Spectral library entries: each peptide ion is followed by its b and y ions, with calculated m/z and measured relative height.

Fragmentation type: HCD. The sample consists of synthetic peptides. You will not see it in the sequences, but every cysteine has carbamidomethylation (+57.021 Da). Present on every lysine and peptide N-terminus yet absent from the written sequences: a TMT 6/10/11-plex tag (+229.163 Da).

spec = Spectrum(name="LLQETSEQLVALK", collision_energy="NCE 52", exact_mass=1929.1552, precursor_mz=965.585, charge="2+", peak_mz=np.array([343.254,376.276,456.338,489.360,560.397,584.397,659.465,713.440,814.487,901.519,1030.562,1158.620]), abundance=np.array([1000,210,410,70,60,210,10,120,50,40,30,10]), annotation=["b1+","y1+","b2+","y2+","y3+","b3+","y4+","b4+","b5+","b6+","b7+","b8+"])

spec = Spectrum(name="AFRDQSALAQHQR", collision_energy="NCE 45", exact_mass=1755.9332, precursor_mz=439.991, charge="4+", peak_mz=np.array([175.119,220.622,301.207,302.692,303.178,360.206,424.235,437.229,440.236,448.276,467.751,503.269,559.811,568.295,639.332,719.404,934.494,1005.531]), abundance=np.array([1000,130,280,130,490,620,310,20,460,170,470,320,80,120,120,120,120,110]), annotation=["y1+","y3++","b1+","b3++","y2+","b4++","b5++","y11+++","y3+","b2+","b6++","b7++","b8++","y4+","y5+","b4+","b6+","b7+"])

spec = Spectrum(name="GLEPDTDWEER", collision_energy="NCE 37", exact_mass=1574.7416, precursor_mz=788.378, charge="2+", peak_mz=np.array([175.119,287.192,304.162,400.276,433.204,529.318,619.283,626.371,734.310,741.398,835.358,842.446,957.473,1047.438,1143.552,1176.480,1272.595,1289.564,1401.637]), abundance=np.array([510,230,460,260,40,720,1000,20,40,420,500,60,710,400,110,80,100,40,110]), annotation=["y1+","b1+","y2+","b2+","y3+","b3+","y4+","b4+","y5+","b5+","y6+","b6+","b7+","y8+","b8+","y9+","b9+","y10+","b10+"])

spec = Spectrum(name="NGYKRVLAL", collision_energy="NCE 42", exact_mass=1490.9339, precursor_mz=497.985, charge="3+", peak_mz=np.array([132.102,203.139,316.223,344.213,401.235,461.282,464.829,539.332,546.361,564.298,574.871,588.866,645.408]), abundance=np.array([490,415,189,358,943,1000,38,38,57,208,208,94,57]), annotation=["y1+","y2+","y3+","b1+","b2+","b4++","y6++","b5++","y7++","b3+","y8++","b6++","b7++"])

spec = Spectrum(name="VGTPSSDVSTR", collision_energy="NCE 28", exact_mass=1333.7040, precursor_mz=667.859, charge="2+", peak_mz=np.array([175.119,276.167,329.239,363.199,386.260,462.267,487.308,577.294,671.393,758.425,848.411,873.452,949.458,972.520,1006.480,1059.552,1160.600]), abundance=np.array([130,20,310,40,70,1000,340,10,20,20,220,590,30,70,220,40,50]), annotation=["y1+","y2+","b1+","y3+","b2+","y4+","b3+","y5+","b5+","b6+","y8+","b7+","y9+","b8+","y10+","b9+","b10+"])

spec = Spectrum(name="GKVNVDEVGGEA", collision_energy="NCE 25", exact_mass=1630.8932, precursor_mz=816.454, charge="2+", peak_mz=np.array([333.140,432.209,536.332,561.251,600.853,644.450,650.387,676.278,678.898,707.409,743.518,771.930,956.629,1071.656,1200.699,1299.767]), abundance=np.array([30,40,590,30,400,10,780,10,340,250,20,1000,30,30,30,20]), annotation=["y4+","y5+","b6++","y6+","b7++","b2+","b8++","y7+","b9++","b10++","b3+","b11++","b5+","b6+","b7+","b8+"])

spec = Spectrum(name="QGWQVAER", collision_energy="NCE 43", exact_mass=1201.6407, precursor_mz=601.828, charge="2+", peak_mz=np.array([175.119,301.666,304.162,358.229,375.199,415.250,474.267,601.330,602.326,729.388,788.405,828.457,845.426,899.494]), abundance=np.array([1000,40,60,280,100,260,70,300,360,370,30,100,130,50]), annotation=["y1+","y5++","y2+","b1+","y3+","b2+","y4+","b3+","y5+","b4+","y6+","b5+","y7+","b6+"])

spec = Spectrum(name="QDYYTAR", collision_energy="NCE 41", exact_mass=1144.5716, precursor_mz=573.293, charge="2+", peak_mz=np.array([175.119,246.156,347.204,358.229,473.256,510.267,636.319,673.330,788.357,799.382,900.430]), abundance=np.array([770,110,60,210,1000,70,670,800,150,360,140]), annotation=["y1+","y2+","y3+","b1+","b2+","y4+","b3+","y5+","y6+","b4+","b5+"])

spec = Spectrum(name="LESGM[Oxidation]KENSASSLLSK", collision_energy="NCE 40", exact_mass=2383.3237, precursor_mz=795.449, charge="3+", peak_mz=np.array([343.254,376.276,463.308,472.297,559.329,576.392,616.350,625.347,682.368,689.476,725.884,761.403,776.508,804.919,811.480,848.435,863.540,904.977,934.577,1005.035,1021.609,1135.652,1264.695]), abundance=np.array([575,638,1000,596,192,660,170,43,43,298,43,21,319,43,170,64,447,21,298,64,213,234,128]), annotation=["b1+","y1+","y2+","b2+","b3+","y3+","b4+","b7++","b8++","y4+","b9++","b10++","y5+","b11++","y11++","b12++","y6+","b13++","y7+","b15++","y8+","y9+","y10+"])

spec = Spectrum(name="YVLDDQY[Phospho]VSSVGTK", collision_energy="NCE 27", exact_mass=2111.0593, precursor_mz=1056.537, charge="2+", peak_mz=np.array([376.276,393.234,477.323,492.302,534.345,605.386,633.413,720.413,807.477,835.440,906.546,963.498,1149.575,1206.528,1277.634,1305.597,1392.661,1507.688,1578.729,1620.772,1719.840]), abundance=np.array([450,530,160,620,850,420,160,1000,310,690,130,100,60,70,110,80,190,70,30,40,30]), annotation=["y1+","b1+","y2+","b2+","y3+","b3+","y4+","b4+","y6+","b5+","y7+","b6+","y8+","b7+","y9+","b8+","y10+","y11+","b11+","y12+","y13+"])

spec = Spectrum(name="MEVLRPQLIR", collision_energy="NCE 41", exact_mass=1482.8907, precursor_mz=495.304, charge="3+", peak_mz=np.array([175.119,288.203,313.703,361.211,401.287,429.757,478.283,490.253,497.830,529.346,542.313,562.351,589.322,598.855,626.398,702.406]), abundance=np.array([910,70,60,190,110,120,40,860,140,140,320,120,600,120,1000,170]), annotation=["y1+","y2+","y5++","b1+","y3+","b5++","b6++","b2+","y8++","y4+","b7++","y9++","b3+","b8++","y5+","b4+"])

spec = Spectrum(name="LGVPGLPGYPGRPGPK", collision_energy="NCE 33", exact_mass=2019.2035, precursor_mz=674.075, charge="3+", peak_mz=np.array([314.205,343.254,376.276,400.276,469.293,473.328,499.344,530.350,579.335,627.403,627.861,653.418,684.404,697.411,712.914,761.441,766.502,774.448,810.975,839.486,920.577,937.578,1083.640,1157.663,1254.716,1367.800,1521.874]), abundance=np.array([30,160,20,230,90,40,610,20,10,340,470,120,40,240,60,1000,240,20,40,150,110,100,60,10,140,20,40]), annotation=["y4++","b1+","y1+","b2+","y7++","y2+","b3+","y3+","y9++","y4+","y10++","b5+","y11++","b12++","y12++","y13++","b6+","b14++","y14++","y15++","b8+","y7+","b9+","y9+","y10+","y11+","y13+"])

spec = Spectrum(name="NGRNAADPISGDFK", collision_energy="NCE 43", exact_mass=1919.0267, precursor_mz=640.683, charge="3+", peak_mz=np.array([279.172,336.193,344.213,371.712,376.276,401.235,407.230,464.744,513.270,523.344,557.336,638.371,671.379,695.393,742.416,782.425,813.453,895.509,928.480,992.561]), abundance=np.array([130,110,70,90,220,60,120,1000,60,360,20,30,10,60,20,150,30,20,120,90]), annotation=["b3++","b4++","b1+","b5++","y1+","b2+","b6++","b7++","b8++","y2+","b3+","y3+","b4+","y4+","b5+","y5+","b6+","y6+","b7+","y7+"])